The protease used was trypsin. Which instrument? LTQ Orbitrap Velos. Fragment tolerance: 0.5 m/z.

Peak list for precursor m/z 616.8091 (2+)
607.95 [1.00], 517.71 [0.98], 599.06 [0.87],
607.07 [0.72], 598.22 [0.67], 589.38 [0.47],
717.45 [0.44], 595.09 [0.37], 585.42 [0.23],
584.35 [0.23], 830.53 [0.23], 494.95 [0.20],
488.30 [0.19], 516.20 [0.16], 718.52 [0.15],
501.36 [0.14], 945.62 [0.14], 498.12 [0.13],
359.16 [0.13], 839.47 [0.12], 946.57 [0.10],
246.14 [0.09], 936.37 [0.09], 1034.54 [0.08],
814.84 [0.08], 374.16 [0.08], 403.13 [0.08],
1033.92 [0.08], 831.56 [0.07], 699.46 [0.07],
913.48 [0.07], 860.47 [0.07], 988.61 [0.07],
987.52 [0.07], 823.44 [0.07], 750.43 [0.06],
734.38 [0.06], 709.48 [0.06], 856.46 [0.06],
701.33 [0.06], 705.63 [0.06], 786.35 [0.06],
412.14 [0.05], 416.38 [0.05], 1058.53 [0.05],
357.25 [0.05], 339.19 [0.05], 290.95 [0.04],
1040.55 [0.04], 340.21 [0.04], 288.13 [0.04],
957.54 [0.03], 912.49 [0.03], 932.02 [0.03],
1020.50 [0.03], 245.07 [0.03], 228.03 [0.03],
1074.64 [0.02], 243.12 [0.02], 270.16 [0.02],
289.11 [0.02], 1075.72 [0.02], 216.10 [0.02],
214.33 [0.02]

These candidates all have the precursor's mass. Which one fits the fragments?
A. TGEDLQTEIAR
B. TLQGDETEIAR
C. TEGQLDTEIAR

A - TGEDLQTEIAR. The number of matched b and y ions is 13 for A, 7 for B and 10 for C.

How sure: 99%
Peak assignments: 246.14 is y2, 270.16 is b3-18, 288.13 is b3, 359.16 is y3 or y6^2, 403.13 is b4, 488.30 is y4, 516.20 is b5, 589.38 is y5, 607.95 is parent-18^2, 699.46 is y6-18, 717.45 is y6, 718.52 is y6 isotope, 830.53 is y7, 831.56 is y7 isotope, 856.46 is b8-18, 945.62 is y8, 946.57 is y8 isotope, 987.52 is b9, 1040.55 is b10-18, 1058.53 is b10, 1074.64 is y9